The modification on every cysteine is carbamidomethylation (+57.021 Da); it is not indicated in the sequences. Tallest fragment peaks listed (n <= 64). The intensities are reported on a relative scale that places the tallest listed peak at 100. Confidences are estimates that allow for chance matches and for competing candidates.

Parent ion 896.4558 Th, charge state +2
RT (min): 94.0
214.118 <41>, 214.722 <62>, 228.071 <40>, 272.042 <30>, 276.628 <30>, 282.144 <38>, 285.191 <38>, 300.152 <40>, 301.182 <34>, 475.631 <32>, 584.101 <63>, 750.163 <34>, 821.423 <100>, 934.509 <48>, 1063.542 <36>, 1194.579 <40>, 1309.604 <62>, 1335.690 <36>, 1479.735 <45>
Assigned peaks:
y6 821.423
y7 934.509
y8 1063.542
y9 1194.579
y10 1309.604
y12 1479.735
b3 214.118
Shortlist:
#1 VGGVGIDMEISK[Acetyl]NFQR	strong
Precursor mass error: -0.8 ppm | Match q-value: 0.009 | Species: Homo sapiens | Precursor neutral mass: 1790.897 Da | Termini: one end was not made by the enzyme | Order taken from the database: V1-G3, G5-I6, S11-R16

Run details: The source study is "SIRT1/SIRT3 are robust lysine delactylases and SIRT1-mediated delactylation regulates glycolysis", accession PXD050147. This one is from Homo sapiens. The sample: strain: HepG2; material: cells; health: hepatoblastoma; genotype: wild type; extract: lysine acetylation peptide enrichment (pan anti-Kac). Cleavage enzyme: trypsin. The mass spectrometer used was Q Exactive HF, with HCD as the fragmentation method.